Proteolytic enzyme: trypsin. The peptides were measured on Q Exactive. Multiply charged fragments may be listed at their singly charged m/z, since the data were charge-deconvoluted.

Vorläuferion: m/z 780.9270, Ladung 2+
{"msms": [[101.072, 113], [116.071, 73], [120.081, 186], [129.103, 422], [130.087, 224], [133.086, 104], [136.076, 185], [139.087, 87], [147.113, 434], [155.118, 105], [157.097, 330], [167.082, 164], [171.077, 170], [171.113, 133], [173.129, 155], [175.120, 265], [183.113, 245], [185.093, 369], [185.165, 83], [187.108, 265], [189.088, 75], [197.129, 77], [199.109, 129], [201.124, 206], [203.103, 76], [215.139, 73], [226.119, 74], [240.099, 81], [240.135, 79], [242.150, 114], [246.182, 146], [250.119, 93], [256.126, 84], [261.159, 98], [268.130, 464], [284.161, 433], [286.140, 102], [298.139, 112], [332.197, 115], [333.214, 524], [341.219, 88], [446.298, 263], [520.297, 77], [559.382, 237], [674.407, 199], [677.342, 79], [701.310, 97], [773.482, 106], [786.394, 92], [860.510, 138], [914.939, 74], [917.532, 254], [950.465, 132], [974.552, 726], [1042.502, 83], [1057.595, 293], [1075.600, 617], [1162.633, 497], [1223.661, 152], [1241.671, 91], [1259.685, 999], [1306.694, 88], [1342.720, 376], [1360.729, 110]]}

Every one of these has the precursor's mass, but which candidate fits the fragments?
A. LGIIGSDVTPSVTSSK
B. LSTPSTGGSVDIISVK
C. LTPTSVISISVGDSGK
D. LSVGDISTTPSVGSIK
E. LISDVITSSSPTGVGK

Candidate B, LSTPSTGGSVDIISVK.

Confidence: secure
Fragment annotation: 147.113: y1 +K, 246.182: y2 +V, 333.214: y3 +S, 446.298: y4 +I, 559.382: y5 +I, 674.407: y6 +D, 773.482: y7 +V, 860.510: y8 +S, 917.532: y9 +G, 974.552: y10 +G, 1075.600: y11 +T, 1162.633: y12 +S, 1259.685: y13 +P, 1360.729: y14 +T, 201.124: b2 +LS, 129.103: y1-18, 130.087: y1-17, 1057.595: y11-18, 1241.671: y13-18, 1342.720: y14-18, 183.113: b2-18, 284.161: b3-18, 173.129: a2, 157.097: int(PS-28), 167.082: int(PS-18), 171.077: int(ST-18), 171.113: int(TP-28), 185.093: int(PS), 187.108: int(SV), 189.088: int(ST), 199.109: int(TP), 268.130: int(STP-18), 286.140: int(STP)